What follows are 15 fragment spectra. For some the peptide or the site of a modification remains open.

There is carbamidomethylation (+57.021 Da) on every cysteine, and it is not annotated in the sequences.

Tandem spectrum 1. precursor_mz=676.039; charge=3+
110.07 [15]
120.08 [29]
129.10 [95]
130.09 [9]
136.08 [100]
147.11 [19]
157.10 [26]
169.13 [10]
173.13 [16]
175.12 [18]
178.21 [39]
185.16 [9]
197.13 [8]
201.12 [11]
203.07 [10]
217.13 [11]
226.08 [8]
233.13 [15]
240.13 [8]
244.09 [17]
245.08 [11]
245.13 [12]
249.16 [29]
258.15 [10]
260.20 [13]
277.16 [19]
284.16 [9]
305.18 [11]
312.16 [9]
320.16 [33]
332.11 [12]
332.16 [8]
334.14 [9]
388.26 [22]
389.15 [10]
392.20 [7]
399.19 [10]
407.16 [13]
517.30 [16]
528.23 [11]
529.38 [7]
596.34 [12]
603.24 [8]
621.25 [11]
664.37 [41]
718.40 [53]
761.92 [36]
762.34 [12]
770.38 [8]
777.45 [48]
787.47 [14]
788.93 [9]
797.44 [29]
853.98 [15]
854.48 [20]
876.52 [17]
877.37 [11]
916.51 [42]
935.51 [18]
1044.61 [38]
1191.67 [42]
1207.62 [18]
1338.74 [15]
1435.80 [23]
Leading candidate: [+42.0106]-IYLASPFFKEEEIKLR at M+1 [99%]
Intensity explained: 41%
Cleavages seen: 12 of 15
Ions assigned: 175.12: y1; 529.38: y4; 787.47: y6; 916.51: y7; 1044.61: y8; 1191.67: y9; 596.34: y9++; 1338.74: y10; 1435.80: y11; 718.40: y11++; 761.92: y12++; 797.44: y13++; 853.98: y14++; 935.51: y15++; 332.16: SPF internal; 392.20: PFF internal; 120.08: imm(F); 136.08: imm(Y); 854.48: y14++ 13C

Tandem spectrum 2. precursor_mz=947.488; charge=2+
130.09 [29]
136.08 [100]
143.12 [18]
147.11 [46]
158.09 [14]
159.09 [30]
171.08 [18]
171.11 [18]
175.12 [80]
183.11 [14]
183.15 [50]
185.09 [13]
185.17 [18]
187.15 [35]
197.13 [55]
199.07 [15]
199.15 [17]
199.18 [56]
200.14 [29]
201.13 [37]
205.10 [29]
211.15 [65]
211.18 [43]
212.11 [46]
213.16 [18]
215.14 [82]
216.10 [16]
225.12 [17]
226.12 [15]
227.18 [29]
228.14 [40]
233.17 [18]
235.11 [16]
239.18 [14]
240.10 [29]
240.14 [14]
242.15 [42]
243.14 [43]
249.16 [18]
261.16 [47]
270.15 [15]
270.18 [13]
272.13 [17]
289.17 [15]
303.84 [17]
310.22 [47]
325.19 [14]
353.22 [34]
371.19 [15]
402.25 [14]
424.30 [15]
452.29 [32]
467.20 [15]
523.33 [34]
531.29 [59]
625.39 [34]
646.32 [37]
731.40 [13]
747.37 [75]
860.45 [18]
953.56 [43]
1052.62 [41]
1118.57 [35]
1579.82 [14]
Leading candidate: [+42.0106]-KGPVFS[+79.9663]NVILADEINR [98%]
Intensity explained: 17%
Cleavages seen: 8 of 15
Ions assigned: 175.12: y1; 289.17: y2; 402.25: y3; 531.29: y4; 646.32: y5; 171.11: b1; 228.14: b2; 325.19: b3; 158.09: y1-NH3; 143.12: a1; 200.14: a2

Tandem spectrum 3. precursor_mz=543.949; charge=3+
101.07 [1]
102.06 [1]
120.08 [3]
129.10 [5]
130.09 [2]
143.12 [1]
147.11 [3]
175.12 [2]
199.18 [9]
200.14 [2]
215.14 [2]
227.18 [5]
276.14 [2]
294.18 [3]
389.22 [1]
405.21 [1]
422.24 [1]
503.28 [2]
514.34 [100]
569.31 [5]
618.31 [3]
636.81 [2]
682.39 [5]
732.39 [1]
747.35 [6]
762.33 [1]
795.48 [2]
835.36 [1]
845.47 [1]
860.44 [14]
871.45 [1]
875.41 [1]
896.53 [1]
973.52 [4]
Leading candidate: no confident match

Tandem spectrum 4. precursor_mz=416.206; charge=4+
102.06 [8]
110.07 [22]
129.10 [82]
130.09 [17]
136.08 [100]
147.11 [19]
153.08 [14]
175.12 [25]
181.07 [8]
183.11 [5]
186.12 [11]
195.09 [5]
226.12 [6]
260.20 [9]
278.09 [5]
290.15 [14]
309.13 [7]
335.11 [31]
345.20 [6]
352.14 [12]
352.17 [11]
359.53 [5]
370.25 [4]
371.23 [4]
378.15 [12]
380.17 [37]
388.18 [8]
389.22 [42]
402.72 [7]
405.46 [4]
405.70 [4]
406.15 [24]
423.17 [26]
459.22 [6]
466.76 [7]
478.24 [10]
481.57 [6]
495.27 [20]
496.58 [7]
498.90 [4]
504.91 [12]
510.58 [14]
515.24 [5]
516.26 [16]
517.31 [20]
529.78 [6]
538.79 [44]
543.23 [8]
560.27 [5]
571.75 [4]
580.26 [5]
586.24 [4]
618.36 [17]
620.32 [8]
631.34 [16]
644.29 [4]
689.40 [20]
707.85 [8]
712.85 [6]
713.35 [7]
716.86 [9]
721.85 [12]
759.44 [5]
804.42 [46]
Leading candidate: [+42.0106]-HGGGAYSGKDATKVDR at M+1 [99%]
Intensity explained: 45%
Cleavages seen: 11 of 15
Ions assigned: 175.12: y1; 290.15: y2; 389.22: y3; 517.31: y4; 618.36: y5; 689.40: y6; 345.20: y6++; 804.42: y7; 402.72: y7++; 466.76: y8++; 495.27: y9++; 538.79: y10++; 359.53: y10+++; 620.32: y11++; 529.78: y10-H2O++; 186.12: GK internal; 388.18: SGKD internal; 110.07: imm(H); 136.08: imm(Y)

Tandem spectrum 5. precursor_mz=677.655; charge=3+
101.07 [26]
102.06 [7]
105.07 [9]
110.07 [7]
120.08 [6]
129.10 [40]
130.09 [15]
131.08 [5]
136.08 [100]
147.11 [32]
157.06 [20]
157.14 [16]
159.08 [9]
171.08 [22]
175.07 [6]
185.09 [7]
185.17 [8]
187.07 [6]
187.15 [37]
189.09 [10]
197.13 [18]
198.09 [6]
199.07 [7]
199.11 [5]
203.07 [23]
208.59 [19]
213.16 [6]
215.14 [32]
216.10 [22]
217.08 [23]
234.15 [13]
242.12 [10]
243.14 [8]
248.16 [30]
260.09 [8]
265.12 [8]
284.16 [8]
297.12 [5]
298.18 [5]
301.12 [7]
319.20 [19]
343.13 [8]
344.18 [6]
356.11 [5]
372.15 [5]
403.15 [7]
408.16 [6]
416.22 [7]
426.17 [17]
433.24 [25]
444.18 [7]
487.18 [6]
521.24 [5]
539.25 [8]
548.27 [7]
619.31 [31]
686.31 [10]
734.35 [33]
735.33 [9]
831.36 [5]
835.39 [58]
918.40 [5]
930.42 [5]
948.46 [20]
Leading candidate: SN[+0.9840]GTTLEYSQITDADNATK at M+1 [98%]
Intensity explained: 75%
Cleavages seen: 11 of 18
Ions assigned: 147.11: y1; 248.16: y2; 319.20: y3; 433.24: y4; 548.27: y5; 619.31: y6; 734.35: y7; 835.39: y8; 948.46: y9; 203.07: b2; 260.09: b3; 129.10: y1-H2O; 130.09: y1-NH3; 416.22: y4-NH3; 343.13: b4-H2O; 444.18: b5-H2O; 686.31: b7-H2O; 175.07: a2; 131.08: GT-CO internal; 159.08: GT internal; 187.07: DA internal; 187.15: TL-CO internal; 189.09: TD-CO internal; 197.13: TL-H2O internal; 198.09: SQ-H2O internal; 199.07: TD-H2O internal; 215.14: TL internal; 216.10: SQ internal; 217.08: TD internal; 243.14: LE internal; 301.12: ADN internal; 344.18: TLE internal; 372.15: ADNA internal; 403.15: TDAD internal; 101.07: imm(Q); 102.06: imm(E); 136.08: imm(Y)

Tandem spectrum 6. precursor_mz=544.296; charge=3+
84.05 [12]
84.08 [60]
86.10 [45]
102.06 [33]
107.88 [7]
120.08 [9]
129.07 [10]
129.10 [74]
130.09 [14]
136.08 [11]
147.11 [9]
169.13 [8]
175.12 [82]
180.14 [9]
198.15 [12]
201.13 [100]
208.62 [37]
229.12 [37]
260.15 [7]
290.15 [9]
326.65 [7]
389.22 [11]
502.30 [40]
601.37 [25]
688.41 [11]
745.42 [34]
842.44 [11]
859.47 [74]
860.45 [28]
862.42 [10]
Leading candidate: no confident match

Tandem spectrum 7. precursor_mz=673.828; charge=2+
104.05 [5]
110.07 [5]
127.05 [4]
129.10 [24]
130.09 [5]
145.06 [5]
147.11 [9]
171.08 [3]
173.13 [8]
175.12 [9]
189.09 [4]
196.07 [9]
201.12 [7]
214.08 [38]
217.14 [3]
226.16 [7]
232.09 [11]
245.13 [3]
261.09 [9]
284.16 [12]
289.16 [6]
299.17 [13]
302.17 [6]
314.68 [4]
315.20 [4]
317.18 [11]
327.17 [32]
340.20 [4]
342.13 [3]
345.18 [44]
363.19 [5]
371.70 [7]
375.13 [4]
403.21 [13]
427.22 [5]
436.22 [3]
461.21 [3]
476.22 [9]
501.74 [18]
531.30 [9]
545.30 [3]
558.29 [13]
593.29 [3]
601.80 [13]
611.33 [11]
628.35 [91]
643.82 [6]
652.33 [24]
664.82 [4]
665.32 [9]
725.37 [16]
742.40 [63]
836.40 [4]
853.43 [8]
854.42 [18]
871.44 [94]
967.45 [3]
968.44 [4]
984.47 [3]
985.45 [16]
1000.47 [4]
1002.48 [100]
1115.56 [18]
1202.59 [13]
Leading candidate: [+42.0106]-TSLMENPKNNR at M+1 [90%]
Intensity explained: 68%
Cleavages seen: 10 of 10
Ions assigned: 175.12: y1; 289.16: y2; 403.21: y3; 531.30: y4; 628.35: y5; 314.68: y5++; 742.40: y6; 371.70: y6++; 871.44: y7; 436.22: y7++; 1002.48: y8; 501.74: y8++; 1115.56: y9; 558.29: y9++; 1202.59: y10; 601.80: y10++; 611.33: y5-NH3; 725.37: y6-NH3; 363.19: y6-NH3++; 853.43: y7-H2O; 854.42: y7-NH3; 427.22: y7-H2O++; 984.47: y8-H2O; 985.45: y8-NH3; 593.29: y10-NH3++; 664.82: p-NH3++; 173.13: SL-CO internal; 201.12: SL internal; 217.14: LM-CO internal; 226.16: PK internal; 245.13: LM internal; 261.09: ME internal; 340.20: NPK internal; 375.13: MEN internal; 461.21: SLME internal; 104.05: imm(M); 665.32: p-NH3++ 13C

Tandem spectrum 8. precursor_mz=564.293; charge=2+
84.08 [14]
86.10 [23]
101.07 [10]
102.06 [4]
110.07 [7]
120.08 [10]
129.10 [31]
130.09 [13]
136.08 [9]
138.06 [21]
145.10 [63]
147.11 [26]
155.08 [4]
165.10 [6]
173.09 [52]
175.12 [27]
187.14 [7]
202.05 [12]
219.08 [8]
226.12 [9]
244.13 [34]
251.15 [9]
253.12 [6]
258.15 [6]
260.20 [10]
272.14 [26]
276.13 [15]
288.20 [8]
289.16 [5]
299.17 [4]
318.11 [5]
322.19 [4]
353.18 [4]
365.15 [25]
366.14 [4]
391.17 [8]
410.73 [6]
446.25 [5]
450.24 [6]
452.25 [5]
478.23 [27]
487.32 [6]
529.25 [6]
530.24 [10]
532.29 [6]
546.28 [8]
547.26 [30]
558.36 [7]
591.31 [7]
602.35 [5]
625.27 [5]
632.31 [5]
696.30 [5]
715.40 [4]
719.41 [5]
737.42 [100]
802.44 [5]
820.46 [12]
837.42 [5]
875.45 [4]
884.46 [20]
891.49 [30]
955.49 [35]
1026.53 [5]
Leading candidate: KN[+0.9840]YAIKM[+15.9949]DK [99%]
Intensity explained: 28%
Cleavages seen: 5 of 8
Ions assigned: 147.11: y1; 884.46: y7; 244.13: b2; 478.23: b4; 591.31: b5; 719.41: b6; 129.10: y1-H2O; 130.09: y1-NH3; 391.17: y3-H2O; 820.46: y7-CH4SO; 226.12: b2-H2O; 802.44: b7-CH4SO; 450.24: a4; 532.29: p-CH4SO++; 84.08: imm(K-NH3); 86.10: imm(L/I); 136.08: imm(Y)

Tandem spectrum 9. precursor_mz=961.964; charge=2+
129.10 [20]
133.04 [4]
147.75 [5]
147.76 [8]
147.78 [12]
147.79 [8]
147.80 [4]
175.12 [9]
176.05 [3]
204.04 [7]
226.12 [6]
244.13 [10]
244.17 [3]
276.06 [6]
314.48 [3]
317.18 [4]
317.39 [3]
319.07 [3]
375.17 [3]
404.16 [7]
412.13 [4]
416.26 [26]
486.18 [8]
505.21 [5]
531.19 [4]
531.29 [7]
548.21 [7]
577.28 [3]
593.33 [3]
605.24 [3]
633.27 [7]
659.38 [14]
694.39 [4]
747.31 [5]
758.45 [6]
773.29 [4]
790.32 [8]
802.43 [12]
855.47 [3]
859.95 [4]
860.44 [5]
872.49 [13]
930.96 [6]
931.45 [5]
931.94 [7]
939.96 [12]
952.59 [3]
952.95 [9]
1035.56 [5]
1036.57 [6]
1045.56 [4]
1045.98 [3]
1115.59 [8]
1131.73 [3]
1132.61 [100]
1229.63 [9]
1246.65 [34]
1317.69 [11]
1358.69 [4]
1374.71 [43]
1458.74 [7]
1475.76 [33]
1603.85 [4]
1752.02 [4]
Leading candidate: [+42.0106]-CDKTGANPYNVKDQLR at M+2 [90%]
Intensity explained: 62%
Cleavages seen: 14 of 15
Ions assigned: 175.12: y1; 416.26: y3; 531.29: y4; 659.38: y5; 758.45: y6; 872.49: y7; 1035.56: y8; 1132.61: y9; 1246.65: y10; 1317.69: y11; 1374.71: y12; 1475.76: y13; 1603.85: y14; 802.43: y14++; 859.95: y15++; 855.47: y7-NH3; 1115.59: y9-NH3; 1229.63: y10-NH3; 1458.74: y13-NH3; 244.13: DK internal; 375.17: NPY internal; 133.04: imm(C(cam)); 860.44: y15++ 13C; 1036.57: y8 13C

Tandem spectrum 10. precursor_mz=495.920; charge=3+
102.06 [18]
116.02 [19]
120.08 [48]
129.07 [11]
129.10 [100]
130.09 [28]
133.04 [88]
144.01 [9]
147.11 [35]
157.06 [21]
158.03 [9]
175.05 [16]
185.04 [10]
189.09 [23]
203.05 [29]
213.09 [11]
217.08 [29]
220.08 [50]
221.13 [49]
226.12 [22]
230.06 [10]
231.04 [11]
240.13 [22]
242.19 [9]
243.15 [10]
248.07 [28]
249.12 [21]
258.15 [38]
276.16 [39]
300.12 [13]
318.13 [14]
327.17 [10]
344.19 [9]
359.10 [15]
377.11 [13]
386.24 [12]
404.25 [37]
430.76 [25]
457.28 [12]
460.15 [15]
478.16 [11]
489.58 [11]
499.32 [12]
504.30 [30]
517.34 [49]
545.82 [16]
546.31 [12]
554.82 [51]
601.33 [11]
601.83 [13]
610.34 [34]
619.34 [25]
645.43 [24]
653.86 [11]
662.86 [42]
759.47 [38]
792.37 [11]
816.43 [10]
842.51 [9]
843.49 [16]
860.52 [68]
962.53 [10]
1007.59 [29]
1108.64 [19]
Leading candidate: CSETFTNKLKEK at M+1 [99%]
Intensity explained: 84%
Cleavages seen: 11 of 11
Ions assigned: 147.11: y1; 276.16: y2; 404.25: y3; 517.34: y4; 645.43: y5; 759.47: y6; 860.52: y7; 430.76: y7++; 1007.59: y8; 504.30: y8++; 1108.64: y9; 554.82: y9++; 619.34: y10++; 662.86: y11++; 248.07: b2; 377.11: b3; 478.16: b4; 129.10: y1-H2O; 130.09: y1-NH3; 258.15: y2-H2O; 386.24: y3-H2O; 499.32: y4-H2O; 842.51: y7-H2O; 843.49: y7-NH3; 545.82: y9-H2O++; 546.31: y9-NH3++; 610.34: y10-H2O++; 653.86: y11-H2O++; 230.06: b2-H2O; 359.10: b3-H2O; 460.15: b4-H2O; 133.04: a1; 220.08: a2; 489.58: p-H2O+++; 189.09: SE-CO internal; 217.08: SE internal; 221.13: TF-CO internal; 242.19: KL internal; 243.15: NK internal; 249.12: TF internal; 300.12: SET-H2O internal; 318.13: SET internal; 344.19: TNK internal; 457.28: TNKL internal; 102.06: imm(E); 120.08: imm(F)

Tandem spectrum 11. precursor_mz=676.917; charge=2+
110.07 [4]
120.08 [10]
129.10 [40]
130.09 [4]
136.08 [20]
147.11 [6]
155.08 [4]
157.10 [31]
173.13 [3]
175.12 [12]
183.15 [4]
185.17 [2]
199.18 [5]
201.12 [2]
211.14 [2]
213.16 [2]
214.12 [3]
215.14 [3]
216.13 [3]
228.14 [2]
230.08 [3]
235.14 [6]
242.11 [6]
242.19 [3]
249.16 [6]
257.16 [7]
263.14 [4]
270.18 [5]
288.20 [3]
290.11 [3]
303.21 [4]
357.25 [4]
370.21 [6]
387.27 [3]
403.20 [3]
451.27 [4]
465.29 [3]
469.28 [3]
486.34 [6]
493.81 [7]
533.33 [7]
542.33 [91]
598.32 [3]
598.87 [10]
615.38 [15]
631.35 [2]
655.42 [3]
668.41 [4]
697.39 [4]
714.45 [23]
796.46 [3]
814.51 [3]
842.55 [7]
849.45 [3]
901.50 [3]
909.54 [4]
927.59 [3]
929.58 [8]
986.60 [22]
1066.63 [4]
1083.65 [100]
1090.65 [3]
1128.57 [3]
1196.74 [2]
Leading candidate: [+42.0106]-LLPGSKVEVVIR at M+1 [90%]
Intensity explained: 62%
Cleavages seen: 11 of 11
Ions assigned: 175.12: y1; 288.20: y2; 387.27: y3; 486.34: y4; 615.38: y5; 714.45: y6; 842.55: y7; 929.58: y8; 465.29: y8++; 986.60: y9; 493.81: y9++; 1083.65: y10; 542.33: y10++; 1196.74: y11; 598.87: y11++; 1066.63: y10-NH3; 533.33: y10-H2O++; 155.08: PG internal; 183.15: LP-CO internal; 185.17: VI-CO internal; 211.14: LP internal; 213.16: VI internal; 216.13: SK internal; 242.11: PGS internal; 370.21: PGSK internal; 469.28: PGSKV internal; 598.32: PGSKVE internal

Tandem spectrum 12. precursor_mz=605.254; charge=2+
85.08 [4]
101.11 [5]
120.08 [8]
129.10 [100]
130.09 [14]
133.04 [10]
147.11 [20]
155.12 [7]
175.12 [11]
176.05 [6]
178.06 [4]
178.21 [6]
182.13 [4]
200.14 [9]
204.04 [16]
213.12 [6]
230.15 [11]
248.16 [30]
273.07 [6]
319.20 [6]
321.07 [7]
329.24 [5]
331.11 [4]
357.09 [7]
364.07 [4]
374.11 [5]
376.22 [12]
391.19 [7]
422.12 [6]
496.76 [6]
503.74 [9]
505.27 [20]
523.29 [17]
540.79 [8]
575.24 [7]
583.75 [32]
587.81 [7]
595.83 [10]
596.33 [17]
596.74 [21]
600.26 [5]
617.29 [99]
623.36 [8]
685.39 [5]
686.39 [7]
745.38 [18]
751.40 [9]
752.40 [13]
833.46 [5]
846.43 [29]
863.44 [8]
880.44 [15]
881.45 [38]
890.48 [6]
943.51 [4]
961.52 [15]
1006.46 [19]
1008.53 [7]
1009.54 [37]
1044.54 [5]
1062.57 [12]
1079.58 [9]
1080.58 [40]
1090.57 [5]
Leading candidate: [+42.0106]-CCTKPESER at M+1 [90%]
Intensity explained: 23%
Cleavages seen: 6 of 8
Ions assigned: 175.12: y1; 391.19: y3; 617.29: y5; 745.38: y6; 846.43: y7; 1006.46: y8; 503.74: y8++; 600.26: y5-NH3; 101.11: imm(K); 133.04: imm(C(cam))

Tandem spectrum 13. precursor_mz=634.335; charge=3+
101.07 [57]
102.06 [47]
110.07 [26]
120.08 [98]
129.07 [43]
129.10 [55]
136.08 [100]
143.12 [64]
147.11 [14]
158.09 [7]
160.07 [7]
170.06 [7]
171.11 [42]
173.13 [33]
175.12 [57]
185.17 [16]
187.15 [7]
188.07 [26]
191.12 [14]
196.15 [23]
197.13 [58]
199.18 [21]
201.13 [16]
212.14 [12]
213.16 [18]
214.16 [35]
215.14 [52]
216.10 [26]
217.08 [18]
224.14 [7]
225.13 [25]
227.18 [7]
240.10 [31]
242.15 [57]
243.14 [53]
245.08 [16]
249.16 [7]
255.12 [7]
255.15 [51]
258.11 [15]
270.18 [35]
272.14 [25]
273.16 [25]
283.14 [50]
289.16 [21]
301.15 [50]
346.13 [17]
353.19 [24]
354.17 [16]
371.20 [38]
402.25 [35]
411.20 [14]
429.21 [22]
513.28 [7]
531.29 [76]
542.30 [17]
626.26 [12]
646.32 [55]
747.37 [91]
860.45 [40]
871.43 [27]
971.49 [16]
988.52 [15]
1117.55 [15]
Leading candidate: [+42.0106]-GSIQIEIEQLTDEINR at M+1 [50%]; or [+42.0106]-GSIQ[+0.9840]IEIEQLTDEINR [50%]
Either deamidation, or the instrument picked a heavier isotope.
Ions assigned (first sequence): 175.12: y1; 289.16: y2; 402.25: y3; 531.29: y4; 646.32: y5; 747.37: y6; 860.45: y7; 988.52: y8; 1117.55: y9; 158.09: y1-NH3; 272.14: y2-NH3; 513.28: y4-H2O; 971.49: y8-NH3; 346.13: TDE internal; 353.19: QIE-H2O internal; 371.20: QIE internal; 101.07: imm(Q); 102.06: imm(E)

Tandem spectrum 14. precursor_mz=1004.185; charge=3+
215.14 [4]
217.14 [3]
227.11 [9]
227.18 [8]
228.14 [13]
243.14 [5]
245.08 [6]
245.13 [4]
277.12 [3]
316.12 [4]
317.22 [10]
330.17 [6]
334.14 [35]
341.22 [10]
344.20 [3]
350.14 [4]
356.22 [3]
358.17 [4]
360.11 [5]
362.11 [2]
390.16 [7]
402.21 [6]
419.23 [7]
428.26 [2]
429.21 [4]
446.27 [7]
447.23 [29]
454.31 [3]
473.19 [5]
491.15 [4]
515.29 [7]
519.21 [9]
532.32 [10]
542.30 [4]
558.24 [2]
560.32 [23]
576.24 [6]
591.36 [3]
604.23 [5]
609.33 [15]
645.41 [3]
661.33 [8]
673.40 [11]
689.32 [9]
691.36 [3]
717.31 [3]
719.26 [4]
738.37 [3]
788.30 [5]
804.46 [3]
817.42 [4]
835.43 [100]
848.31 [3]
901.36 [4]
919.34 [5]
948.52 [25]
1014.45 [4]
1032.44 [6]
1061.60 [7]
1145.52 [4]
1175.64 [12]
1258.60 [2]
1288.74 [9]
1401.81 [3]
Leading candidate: GFEILIM[+15.9949]DDELDEAILNLIPEYEGLK at M+2 [99%]
Intensity explained: 79%
Cleavages seen: 14 of 25
Ions assigned: 317.22: y3; 446.27: y4; 609.33: y5; 738.37: y6; 835.43: y7; 948.52: y8; 1061.60: y9; 1175.64: y10; 1288.74: y11; 1401.81: y12; 334.14: b3; 447.23: b4; 560.32: b5; 673.40: b6; 428.26: y4-H2O; 817.42: y7-H2O; 419.23: a4; 532.32: a5; 645.41: a6; 215.14: EI-CO internal; 227.11: PE internal; 227.18: IL internal; 228.14: LN internal; 243.14: EI internal; 245.08: DE internal; 277.12: FE internal; 316.12: DEA internal; 341.22: ILN internal; 350.14: YEG internal; 356.22: EIL internal; 358.17: DEL internal; 360.11: DDE internal; 429.21: LDEA internal; 454.31: ILNL internal; 473.19: DDEL internal; 519.21: PEYE internal; 576.24: PEYEG internal; 689.32: PEYEGL internal

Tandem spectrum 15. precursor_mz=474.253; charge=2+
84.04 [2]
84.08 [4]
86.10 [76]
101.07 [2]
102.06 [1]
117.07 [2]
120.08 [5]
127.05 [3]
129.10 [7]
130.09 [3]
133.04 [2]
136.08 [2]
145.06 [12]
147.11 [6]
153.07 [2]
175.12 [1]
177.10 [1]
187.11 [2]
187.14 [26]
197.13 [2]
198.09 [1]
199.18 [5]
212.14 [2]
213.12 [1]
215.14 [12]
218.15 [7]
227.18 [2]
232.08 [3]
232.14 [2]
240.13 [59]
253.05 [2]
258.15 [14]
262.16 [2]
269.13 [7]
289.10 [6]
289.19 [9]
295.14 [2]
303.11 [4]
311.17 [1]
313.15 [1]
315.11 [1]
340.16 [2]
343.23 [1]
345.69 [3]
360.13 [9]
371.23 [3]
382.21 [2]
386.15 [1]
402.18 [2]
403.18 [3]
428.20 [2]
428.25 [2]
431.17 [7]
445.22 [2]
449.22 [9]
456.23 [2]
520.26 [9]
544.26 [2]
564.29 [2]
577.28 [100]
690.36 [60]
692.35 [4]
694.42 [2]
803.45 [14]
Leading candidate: [+42.0106]-TLLGACAAK at M+1 [90%]
Intensity explained: 62%
Cleavages seen: 8 of 8
Ions assigned: 147.11: y1; 218.15: y2; 289.19: y3; 449.22: y4; 520.26: y5; 577.28: y6; 690.36: y7; 345.69: y7++; 803.45: y8; 129.10: y1-H2O; 130.09: y1-NH3; 199.18: LL-CO internal; 227.18: LL internal; 232.08: AC internal; 289.10: GAC internal; 303.11: ACA internal; 360.13: GACA internal; 402.18: LGAC internal; 84.08: imm(K-NH3); 86.10: imm(L/I); 133.04: imm(C(cam))

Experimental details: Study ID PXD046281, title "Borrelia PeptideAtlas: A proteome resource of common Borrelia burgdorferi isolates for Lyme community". The material is from Borreliella burgdorferi. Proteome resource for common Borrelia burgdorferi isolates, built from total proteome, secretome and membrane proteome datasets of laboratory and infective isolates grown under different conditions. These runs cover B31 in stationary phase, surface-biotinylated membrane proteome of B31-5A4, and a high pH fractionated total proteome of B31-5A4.